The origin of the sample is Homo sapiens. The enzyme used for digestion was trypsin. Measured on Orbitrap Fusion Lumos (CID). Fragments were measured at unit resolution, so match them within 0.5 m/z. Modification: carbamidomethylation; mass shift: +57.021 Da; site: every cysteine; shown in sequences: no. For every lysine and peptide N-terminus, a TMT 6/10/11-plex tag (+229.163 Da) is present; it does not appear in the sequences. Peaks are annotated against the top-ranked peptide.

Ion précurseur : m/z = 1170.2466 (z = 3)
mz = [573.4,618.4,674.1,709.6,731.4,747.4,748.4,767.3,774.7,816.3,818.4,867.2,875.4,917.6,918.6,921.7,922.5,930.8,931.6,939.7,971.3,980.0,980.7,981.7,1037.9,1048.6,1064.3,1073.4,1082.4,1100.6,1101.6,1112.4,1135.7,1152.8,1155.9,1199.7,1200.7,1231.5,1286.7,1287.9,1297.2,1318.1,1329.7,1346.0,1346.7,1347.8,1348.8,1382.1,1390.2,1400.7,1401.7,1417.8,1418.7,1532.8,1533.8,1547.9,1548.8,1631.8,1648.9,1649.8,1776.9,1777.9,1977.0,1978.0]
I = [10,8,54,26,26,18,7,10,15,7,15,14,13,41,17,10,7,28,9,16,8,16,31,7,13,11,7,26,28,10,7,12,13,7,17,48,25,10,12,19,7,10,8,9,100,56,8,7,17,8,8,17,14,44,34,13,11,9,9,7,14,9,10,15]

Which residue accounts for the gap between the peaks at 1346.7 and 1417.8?
The observed gap, 71.1, agrees with the residue mass of alanine (A), 71.0.

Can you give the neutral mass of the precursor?
The m/z less the proton mass (1.00728), all multiplied by 3, is 3507.718 Da.

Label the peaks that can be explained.
618.4 -> y3 | 747.4 -> y4 | 917.6 -> y6 | 1048.6 -> y7 | 1135.7 -> y8 | 1346.7 -> y10 | 674.1 -> y10(2+) | 1417.8 -> y11 | 709.6 -> y11(2+) | 1532.8 -> y12 | 1631.8 -> y13 | 867.2 -> y14(2+) | 1112.4 -> y18(2+) | 1155.9 -> y19(2+) | 1318.1 -> y22(2+) | 1390.2 -> y24(2+) | 573.4 -> b3 | 731.4 -> b5 | 818.4 -> b6 | 875.4 -> b7 | 1100.6 -> b9 | 1199.7 -> b10 | 1286.7 -> b11 | 1547.9 -> b13 | 1648.9 -> b14 | 1776.9 -> b15 | 939.7 -> b16(2+) | 1977.0 -> b17 | 1382.1 -> b25(2+) | 1329.7 -> y10-NH3 | 980.0 -> b17-H2O(2+) | 1287.9 -> b23-H2O(2+) | 1082.4 -> b19(2+) or b9-H2O | 748.4 -> y4+i | 918.6 -> y6+i | 1101.6 -> b9+i | 1200.7 -> b10+i | 1347.8 -> y10+i | 1418.7 -> y11+i | 1533.8 -> y12+i | 1548.8 -> b13+i | 1649.8 -> b14+i | 1777.9 -> b15+i | 1978.0 -> b17+i

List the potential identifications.
1. DLDSASGPQVSNFTQTVDAPNSMGLEQNK: very high

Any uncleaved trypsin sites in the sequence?
No.